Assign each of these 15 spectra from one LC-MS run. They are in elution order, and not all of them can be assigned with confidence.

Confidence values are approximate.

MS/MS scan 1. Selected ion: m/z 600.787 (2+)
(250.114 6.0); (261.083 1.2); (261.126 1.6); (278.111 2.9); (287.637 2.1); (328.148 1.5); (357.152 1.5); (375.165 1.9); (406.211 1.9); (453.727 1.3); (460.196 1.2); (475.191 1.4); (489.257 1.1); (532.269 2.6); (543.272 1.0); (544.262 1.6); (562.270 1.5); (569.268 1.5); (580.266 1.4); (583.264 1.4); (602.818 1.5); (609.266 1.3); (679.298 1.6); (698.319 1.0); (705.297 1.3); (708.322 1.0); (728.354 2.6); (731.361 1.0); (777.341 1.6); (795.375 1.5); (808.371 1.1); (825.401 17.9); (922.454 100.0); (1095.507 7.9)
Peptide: unknown
Part of the spectrum fits: NYPPGQHGMAK (2+), giving b_3+ at 375.165, y_4+ at 406.211, y_5+ at 543.272, y_7+ at 728.354, y_8+ at 825.401, y_9+ at 922.454

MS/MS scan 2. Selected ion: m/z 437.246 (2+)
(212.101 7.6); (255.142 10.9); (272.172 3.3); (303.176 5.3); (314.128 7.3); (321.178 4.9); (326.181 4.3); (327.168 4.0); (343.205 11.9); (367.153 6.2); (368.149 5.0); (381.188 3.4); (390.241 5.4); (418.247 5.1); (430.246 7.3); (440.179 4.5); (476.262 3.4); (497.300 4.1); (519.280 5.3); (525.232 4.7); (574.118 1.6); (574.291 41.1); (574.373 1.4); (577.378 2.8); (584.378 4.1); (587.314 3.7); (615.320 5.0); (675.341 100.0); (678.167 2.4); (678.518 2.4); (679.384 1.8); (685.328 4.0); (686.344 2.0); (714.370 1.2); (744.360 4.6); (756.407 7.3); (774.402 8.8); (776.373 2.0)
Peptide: TAVATSAPR - about even
Identified fragments: y_2-NH3+ at 255.142, y_2+ at 272.172, y_3-NH3+ at 326.181, y_3+ at 343.205, y_4+ at 430.246

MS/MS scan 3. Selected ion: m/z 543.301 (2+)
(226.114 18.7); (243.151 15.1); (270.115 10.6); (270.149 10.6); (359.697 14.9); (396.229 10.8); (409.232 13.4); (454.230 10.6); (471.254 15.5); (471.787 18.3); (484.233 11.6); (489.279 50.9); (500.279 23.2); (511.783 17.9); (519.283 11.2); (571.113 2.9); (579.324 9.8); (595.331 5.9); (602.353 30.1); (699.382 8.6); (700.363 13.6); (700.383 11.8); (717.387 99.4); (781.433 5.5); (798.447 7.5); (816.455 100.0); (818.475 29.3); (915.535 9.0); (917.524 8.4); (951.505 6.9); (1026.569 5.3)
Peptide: no confident match

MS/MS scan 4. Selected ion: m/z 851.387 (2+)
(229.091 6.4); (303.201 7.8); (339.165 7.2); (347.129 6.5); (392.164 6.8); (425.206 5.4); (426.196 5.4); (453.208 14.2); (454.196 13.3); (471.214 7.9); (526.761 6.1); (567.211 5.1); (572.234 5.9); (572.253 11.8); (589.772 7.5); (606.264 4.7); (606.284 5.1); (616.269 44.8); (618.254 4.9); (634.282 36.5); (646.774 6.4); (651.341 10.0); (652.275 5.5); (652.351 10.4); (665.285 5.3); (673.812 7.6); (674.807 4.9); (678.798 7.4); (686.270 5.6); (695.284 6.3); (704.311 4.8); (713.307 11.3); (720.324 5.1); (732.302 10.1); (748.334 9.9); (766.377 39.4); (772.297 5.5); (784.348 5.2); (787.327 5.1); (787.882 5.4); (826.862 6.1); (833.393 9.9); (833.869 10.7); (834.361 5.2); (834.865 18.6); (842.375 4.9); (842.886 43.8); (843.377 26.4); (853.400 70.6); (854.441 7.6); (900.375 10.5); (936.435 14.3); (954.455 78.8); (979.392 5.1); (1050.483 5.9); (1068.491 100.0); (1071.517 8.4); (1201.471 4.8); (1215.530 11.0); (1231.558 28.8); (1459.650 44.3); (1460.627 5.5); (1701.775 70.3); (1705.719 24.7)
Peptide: unassigned

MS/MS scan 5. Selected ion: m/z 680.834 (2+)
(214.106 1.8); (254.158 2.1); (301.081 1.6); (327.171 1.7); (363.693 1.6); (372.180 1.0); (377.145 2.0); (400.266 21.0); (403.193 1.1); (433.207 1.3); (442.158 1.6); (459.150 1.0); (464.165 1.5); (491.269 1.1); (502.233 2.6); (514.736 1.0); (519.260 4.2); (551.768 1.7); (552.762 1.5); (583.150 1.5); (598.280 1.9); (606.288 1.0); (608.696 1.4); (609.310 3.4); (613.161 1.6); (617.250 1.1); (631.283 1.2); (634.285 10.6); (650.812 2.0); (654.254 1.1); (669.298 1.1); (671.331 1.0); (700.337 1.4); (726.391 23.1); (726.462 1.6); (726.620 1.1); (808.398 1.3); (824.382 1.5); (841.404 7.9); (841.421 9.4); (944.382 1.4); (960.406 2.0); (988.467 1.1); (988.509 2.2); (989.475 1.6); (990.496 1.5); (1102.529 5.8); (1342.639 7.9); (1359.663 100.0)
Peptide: no confident match
Part of the spectrum fits: SGINFDPNDPRK (2+), giving y_3+ at 400.266, b_6+ at 634.285, y_6+ at 726.391, y_7+ at 841.421, b_9+ at 960.406, y_9+ at 1102.529

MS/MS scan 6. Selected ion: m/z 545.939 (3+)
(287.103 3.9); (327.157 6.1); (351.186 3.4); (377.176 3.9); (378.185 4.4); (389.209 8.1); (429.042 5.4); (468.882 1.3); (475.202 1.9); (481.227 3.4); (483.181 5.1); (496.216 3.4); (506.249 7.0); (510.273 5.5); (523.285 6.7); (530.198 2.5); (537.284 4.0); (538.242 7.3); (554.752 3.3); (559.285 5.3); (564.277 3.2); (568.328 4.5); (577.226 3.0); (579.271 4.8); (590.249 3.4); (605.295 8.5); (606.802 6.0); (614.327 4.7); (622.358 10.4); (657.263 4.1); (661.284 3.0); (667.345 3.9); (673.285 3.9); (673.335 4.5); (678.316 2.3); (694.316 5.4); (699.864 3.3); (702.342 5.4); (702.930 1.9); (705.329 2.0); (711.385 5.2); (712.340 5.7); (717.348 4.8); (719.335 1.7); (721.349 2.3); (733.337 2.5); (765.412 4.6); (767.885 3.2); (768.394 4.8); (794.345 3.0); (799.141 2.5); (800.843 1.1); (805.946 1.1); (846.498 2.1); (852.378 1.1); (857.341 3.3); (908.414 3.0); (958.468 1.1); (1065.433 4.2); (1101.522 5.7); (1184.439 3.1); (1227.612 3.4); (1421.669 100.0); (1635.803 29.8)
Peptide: none found

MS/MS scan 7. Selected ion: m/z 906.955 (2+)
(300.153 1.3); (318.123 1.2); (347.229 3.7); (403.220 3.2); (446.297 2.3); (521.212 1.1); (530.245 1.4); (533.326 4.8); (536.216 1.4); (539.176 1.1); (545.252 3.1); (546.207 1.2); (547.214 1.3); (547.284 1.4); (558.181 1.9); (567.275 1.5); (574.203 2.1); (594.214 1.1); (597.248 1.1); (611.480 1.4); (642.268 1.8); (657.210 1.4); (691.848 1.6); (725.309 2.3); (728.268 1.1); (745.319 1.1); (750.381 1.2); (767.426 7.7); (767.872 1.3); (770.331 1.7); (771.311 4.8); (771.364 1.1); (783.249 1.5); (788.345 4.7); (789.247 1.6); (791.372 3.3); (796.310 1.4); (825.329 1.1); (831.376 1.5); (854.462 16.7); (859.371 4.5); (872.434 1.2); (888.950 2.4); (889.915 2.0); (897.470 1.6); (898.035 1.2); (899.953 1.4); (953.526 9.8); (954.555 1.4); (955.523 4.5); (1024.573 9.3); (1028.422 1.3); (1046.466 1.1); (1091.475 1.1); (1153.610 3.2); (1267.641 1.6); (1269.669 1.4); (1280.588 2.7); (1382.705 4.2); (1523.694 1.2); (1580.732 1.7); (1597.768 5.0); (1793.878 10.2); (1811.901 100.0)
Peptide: none found
Part of the spectrum fits: ITSENNEAVSYASVSIK (2+), giving y_3+ at 347.229, y_4+ at 446.297, y_5+ at 533.326, b_5+ at 545.252, y_7+ at 767.426, b_7+ at 788.345, y_8+ at 854.462, y_9+ at 953.526, y_10+ at 1024.573, y_11+ at 1153.610, y_15+ at 1597.768

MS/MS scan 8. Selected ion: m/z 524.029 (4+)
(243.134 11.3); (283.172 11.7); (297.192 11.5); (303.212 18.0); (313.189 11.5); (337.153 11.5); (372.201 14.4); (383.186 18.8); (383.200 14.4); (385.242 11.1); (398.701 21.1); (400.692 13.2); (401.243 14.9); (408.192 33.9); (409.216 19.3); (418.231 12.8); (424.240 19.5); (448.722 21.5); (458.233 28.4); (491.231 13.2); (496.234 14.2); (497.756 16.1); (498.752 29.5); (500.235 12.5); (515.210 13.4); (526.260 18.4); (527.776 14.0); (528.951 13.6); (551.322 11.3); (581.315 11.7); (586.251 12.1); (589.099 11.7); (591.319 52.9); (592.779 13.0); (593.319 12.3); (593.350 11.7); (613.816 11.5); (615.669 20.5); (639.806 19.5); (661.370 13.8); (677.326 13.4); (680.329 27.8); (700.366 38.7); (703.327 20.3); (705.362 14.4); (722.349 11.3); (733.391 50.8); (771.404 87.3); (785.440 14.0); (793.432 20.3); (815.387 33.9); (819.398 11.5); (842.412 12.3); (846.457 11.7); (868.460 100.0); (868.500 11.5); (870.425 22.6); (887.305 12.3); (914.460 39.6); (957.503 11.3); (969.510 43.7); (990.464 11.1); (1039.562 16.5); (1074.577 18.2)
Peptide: no peptide assigned

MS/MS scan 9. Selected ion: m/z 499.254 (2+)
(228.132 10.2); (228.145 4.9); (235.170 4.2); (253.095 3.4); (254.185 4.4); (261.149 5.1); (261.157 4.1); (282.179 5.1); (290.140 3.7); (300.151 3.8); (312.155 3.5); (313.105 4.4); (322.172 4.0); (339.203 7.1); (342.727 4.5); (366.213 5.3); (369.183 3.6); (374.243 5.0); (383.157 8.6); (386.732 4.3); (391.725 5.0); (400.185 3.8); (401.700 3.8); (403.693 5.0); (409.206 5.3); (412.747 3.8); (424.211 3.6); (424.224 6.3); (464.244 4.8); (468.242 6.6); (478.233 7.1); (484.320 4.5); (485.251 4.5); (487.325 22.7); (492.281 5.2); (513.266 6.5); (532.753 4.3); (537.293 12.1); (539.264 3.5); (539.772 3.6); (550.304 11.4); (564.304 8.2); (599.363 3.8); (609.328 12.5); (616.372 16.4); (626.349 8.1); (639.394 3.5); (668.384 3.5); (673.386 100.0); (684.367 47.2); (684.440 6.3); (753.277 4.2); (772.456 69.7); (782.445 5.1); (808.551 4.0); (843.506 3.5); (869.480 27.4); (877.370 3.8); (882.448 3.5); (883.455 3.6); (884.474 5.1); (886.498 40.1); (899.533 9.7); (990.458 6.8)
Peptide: no confident match

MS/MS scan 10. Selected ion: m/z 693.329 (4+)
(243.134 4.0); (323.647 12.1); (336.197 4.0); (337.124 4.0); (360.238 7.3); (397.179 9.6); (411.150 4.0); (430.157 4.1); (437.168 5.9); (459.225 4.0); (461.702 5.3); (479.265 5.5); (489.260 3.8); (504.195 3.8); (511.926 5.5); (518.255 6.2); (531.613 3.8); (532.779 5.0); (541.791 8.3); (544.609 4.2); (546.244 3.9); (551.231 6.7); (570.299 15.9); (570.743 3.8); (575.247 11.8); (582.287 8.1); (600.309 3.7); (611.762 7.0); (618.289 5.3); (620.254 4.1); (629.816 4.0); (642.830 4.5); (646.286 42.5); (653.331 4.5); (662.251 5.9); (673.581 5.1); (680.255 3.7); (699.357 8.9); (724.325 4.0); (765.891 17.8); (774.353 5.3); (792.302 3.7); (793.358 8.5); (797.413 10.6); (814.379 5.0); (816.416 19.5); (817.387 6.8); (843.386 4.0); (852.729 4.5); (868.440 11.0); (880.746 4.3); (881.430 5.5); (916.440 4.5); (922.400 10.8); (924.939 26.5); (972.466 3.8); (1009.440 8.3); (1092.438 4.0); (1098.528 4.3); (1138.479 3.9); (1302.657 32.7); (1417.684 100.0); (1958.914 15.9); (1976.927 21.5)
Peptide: IEGAGM[Oxidation]AFESETIDYGTIAHNADGKR picked at isotope +1 - highly likely
Stretches of unproven order: I1-E2, G3-M6, T17-I18, H20-D23, G24-R26
Identified fragments: b_2+ at 243.134, y_3+ at 360.238, int(DYGT) at 437.168, y_10-H2O++ at 532.779, y_10++ at 541.791, y_15+++ at 544.609, y_11++ at 570.299, b_6+ at 575.247, b_7-CH4SO+ at 582.287, a_7+ at 618.289, y_12-H2O++ at 642.830, b_7+ at 646.286, y_14++ at 765.891, b_8+ at 793.358, y_7+ at 797.413, y_15++ at 816.416, y_8+ at 868.440, b_9+ at 922.400, b_10+ at 1009.440, b_11+ at 1138.479, y_12+ at 1302.657, y_13+ at 1417.684, y_18-H2O+ at 1958.914, y_18+ at 1976.927

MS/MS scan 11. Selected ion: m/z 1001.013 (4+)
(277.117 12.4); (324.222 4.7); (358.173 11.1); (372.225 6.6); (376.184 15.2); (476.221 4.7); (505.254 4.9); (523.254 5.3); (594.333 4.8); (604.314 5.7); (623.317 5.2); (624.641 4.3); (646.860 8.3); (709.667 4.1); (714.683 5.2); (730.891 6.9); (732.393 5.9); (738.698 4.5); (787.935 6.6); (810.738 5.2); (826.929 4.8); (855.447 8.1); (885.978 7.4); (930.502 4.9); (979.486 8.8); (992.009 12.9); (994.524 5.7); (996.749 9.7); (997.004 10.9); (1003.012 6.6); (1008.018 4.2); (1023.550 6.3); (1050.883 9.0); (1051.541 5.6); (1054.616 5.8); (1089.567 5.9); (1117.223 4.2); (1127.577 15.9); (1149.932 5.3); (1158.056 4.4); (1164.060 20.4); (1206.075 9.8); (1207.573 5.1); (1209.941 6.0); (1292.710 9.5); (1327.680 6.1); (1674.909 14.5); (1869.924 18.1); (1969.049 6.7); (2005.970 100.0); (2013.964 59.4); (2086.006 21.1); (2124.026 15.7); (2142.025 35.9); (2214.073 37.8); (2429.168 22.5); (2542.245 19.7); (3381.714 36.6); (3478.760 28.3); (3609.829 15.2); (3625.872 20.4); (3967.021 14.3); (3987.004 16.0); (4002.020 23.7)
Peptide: unidentified
Part of the spectrum fits: EFVFVNNGTKPLIITNAQGSC[Carbamidomethyl]GC[Carbamidomethyl]TVPTSPKEPIAPGAK (4+), giving b_2+ at 277.117, y_4+ at 372.225, b_3+ at 376.184, b_4+ at 523.254, y_18+ at 1869.924, y_20+ at 2013.964, y_21+ at 2142.025

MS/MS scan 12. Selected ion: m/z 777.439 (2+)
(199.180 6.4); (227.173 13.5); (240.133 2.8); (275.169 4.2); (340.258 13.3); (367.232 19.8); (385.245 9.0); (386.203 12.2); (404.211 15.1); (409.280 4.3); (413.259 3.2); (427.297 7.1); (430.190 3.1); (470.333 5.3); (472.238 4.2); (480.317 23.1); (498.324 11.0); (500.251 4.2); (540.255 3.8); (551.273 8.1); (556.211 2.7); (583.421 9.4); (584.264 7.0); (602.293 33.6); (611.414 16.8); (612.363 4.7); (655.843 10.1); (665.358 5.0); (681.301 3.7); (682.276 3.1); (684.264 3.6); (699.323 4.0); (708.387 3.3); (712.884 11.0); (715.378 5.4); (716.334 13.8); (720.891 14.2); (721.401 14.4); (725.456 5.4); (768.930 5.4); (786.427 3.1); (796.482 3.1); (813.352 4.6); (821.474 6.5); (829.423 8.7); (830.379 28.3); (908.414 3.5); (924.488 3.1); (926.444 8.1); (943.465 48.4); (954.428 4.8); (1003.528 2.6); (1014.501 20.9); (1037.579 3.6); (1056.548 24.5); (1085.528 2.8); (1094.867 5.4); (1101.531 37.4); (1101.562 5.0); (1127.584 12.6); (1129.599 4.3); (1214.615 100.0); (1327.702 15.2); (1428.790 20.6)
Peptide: unidentified

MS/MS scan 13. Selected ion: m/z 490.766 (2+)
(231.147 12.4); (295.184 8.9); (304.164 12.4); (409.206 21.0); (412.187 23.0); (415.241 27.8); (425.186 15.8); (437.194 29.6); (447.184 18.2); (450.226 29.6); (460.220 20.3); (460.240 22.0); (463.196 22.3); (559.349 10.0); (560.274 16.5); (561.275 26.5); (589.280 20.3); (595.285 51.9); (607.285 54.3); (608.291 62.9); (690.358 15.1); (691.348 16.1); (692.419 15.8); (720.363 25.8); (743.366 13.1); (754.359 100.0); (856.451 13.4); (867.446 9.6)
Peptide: IIMAQYNK - more likely than not
Identified fragments: b_6+ at 720.363, y_6+ at 754.359, y_7+ at 867.446

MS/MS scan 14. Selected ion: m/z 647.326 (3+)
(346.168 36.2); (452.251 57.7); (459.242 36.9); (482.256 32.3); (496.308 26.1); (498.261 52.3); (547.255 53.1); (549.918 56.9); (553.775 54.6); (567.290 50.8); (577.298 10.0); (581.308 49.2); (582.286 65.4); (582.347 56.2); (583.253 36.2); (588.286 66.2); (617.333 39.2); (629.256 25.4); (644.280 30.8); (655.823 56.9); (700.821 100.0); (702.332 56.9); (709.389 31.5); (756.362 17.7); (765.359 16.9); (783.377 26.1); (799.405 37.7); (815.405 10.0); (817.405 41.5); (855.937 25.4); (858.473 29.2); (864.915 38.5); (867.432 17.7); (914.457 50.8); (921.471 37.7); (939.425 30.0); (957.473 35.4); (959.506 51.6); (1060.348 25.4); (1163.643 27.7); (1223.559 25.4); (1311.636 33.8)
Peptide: no reliable match

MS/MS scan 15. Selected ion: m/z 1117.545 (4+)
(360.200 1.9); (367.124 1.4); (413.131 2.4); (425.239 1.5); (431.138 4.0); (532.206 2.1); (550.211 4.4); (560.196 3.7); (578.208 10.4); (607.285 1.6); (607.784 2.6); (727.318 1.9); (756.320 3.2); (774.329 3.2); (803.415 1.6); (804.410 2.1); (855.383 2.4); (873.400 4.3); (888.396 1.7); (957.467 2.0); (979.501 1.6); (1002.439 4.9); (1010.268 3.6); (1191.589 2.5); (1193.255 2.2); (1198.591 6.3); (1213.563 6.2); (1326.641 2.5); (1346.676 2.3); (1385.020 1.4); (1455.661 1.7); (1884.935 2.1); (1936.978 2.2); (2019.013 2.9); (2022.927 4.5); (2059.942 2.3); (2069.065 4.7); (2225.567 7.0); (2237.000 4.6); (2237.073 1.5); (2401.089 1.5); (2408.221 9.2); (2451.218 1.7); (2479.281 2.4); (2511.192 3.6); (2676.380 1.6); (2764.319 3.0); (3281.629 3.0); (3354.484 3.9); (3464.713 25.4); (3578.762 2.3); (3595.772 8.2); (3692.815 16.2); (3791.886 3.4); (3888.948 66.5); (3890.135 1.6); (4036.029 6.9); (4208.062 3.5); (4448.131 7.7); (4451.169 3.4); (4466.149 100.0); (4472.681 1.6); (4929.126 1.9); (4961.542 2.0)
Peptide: not identified

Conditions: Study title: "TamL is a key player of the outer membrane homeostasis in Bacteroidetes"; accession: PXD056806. Organism of origin: Flavobacterium johnsoniae. Sample details: medium: CYE medium. Enzyme: trypsin. Instrument used: timsTOF Pro.